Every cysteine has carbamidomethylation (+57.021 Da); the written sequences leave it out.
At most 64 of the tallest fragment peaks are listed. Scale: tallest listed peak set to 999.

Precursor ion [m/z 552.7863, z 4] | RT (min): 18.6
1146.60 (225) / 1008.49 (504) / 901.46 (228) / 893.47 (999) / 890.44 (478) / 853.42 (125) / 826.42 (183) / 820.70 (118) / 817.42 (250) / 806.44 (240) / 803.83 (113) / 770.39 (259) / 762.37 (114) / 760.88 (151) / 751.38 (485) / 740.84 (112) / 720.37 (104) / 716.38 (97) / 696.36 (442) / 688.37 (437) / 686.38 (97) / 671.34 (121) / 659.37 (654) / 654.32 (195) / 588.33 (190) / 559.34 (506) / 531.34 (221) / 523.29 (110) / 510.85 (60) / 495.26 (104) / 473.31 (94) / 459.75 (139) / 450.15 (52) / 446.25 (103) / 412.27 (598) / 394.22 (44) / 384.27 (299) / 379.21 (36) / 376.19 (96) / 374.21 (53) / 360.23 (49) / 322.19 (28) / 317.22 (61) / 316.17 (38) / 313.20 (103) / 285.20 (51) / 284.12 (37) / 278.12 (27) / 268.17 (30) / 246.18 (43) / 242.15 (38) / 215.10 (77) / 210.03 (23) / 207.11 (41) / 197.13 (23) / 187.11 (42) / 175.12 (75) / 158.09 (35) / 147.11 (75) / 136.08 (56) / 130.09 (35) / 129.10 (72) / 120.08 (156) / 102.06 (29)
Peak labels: 102.06 imm(E); 120.08 imm(F); 129.10 y1-H2O; 130.09 y1-NH3; 136.08 imm(Y); 147.11 y1; 246.18 y2; 285.20 a3; 313.20 b3; 360.23 y3; 376.19 y6^2+; 384.27 a4; 412.27 b4; 459.75 b8^2+; 523.29 y4; 531.34 a5; 559.34 b5; 654.32 y5; 688.37 b6; 696.36 y12^2+; 720.37 b13-H2O^2+; 751.38 y6; 760.88 y13^2+; 817.42 b7; 901.46 b8-NH3
Peptide call: RGVVFEETQRPGTPMYNVK (99%)
Mods: none
Chemical formula: C97H154N28O29S
Calculated monoisotopic mass: 2207.1157 Da
Intensity explained: 46%
Bonds covered: 12 of 18
Protein: Elongation factor Tu, chloroplastic (PPAR00522_LOCUS3207, A0A6U0UDS7)
Precursor neutral mass: 2207.116 Da
Residues the ladder does not order: R1-V3, Q9-T13

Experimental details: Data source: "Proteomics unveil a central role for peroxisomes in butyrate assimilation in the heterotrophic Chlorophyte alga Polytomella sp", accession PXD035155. The sample was sourced from Polytomella sp. SAG 198.80. Experimental condition: strain: SAG 198.80; material: cells; medium: HBP medium with butyrate (1 gC/L); time: exponential growth phase. Peptides were generated by digestion with trypsin. For these measurements the instrument was Q Exactive HF.